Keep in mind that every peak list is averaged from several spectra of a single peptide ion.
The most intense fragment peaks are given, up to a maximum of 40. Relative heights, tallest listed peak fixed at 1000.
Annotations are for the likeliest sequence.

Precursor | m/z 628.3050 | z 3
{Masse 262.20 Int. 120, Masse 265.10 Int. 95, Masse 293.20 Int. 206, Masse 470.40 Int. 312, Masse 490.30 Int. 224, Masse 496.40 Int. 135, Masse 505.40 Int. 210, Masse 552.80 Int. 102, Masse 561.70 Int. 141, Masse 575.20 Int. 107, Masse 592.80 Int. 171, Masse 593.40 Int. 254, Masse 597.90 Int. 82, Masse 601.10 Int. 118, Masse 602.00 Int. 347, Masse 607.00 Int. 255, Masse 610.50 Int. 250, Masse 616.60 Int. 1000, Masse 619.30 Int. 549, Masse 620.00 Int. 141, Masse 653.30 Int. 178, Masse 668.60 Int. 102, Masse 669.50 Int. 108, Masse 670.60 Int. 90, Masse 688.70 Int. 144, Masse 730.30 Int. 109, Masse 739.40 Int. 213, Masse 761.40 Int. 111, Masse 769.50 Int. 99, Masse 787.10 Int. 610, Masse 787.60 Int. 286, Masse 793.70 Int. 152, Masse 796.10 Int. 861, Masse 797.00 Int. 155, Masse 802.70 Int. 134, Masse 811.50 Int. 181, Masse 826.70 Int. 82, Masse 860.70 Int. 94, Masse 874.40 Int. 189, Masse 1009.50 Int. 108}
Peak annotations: y2 262.20, y4 490.30, y5 653.30, y9 1009.50, y9^2 505.40, y10^2 561.70, y13^2 739.40, y14^2 796.10, y15^2 860.70, b2 293.20, b6 761.40, b7 874.40, y14-H2O^2 787.10, b11-H2O^2 607.00, b14-H2O^2 802.70, a2 265.10, y7 or b14^2 811.50
Possible peptides:
#1 YEIM[Oxidation]AHLPTGTYVESR (0.99)
Elemental formula: C83H127N21O27S | Source protein: Myosin type-2 heavy chain 1 (myo2, Q9USI6) | Residues: 701-716 | Protein's organism: Schizosaccharomyces pombe

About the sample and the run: Sampled organism(s): Schizosaccharomyces pombe. Fragmentation was done with CID. Fragments were measured at unit resolution, so match them within 0.5 m/z.